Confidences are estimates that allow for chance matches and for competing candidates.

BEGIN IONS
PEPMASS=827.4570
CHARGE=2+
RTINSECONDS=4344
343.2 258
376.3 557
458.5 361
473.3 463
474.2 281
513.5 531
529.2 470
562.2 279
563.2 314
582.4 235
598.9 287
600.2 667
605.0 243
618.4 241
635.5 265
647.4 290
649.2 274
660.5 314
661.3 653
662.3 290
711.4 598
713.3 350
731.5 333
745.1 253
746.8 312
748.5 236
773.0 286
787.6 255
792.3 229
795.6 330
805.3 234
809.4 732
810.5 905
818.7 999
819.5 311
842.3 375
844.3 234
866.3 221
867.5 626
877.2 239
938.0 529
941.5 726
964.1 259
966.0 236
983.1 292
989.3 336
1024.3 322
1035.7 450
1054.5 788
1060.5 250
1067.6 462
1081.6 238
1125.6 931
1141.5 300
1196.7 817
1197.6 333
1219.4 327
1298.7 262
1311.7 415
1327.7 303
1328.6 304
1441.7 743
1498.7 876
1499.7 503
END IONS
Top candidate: (tmt)-LGISPLMLAAMNGH
Confidence: firm
Modifications: a TMT 6/10/11-plex tag on the N-terminus
Monoisotopic mass: 1652.8945 Da
Error: +3.0 ppm
Explained intensity: 45%
Backbone bonds with an ion: 11 of 13
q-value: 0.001
Precursor neutral mass: 1652.899 Da
Interpreted peaks: [(529.2, "y5"), (600.2, "y6"), (713.3, "y7"), (844.3, "y8"), (1054.5, "y10"), (1141.5, "y11"), (1311.7, "y13"), (343.2, "b1"), (810.5, "b6"), (941.5, "b7"), (1125.6, "b9"), (1196.7, "b10"), (1327.7, "b11"), (1441.7, "b12"), (1498.7, "b13"), (562.2, "y11-H2O(2+)"), (647.4, "y13-H2O(2+)"), (582.4, "b4-H2O"), (818.7, "p-H2O(2+)"), (1197.6, "b10 isotope"), (1328.6, "b11 isotope"), (1499.7, "b13 isotope")]

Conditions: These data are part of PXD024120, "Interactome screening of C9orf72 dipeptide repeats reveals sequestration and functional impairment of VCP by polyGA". Taxonomy: Homo sapiens. The sample: strain: HEK293T; material: cells; extract: streptavidin pull-down of biotinylated proteins; mixed conditions: BioID2 alone, BioID2-polyGP, -polyGA, -polyPA, -polyGR, -polyPR, pools. Protein cleavage by trypsin. Precursors were fragmented using CID; instrument: Orbitrap Fusion Lumos. Expect fragment mass errors of up to 0.5 m/z.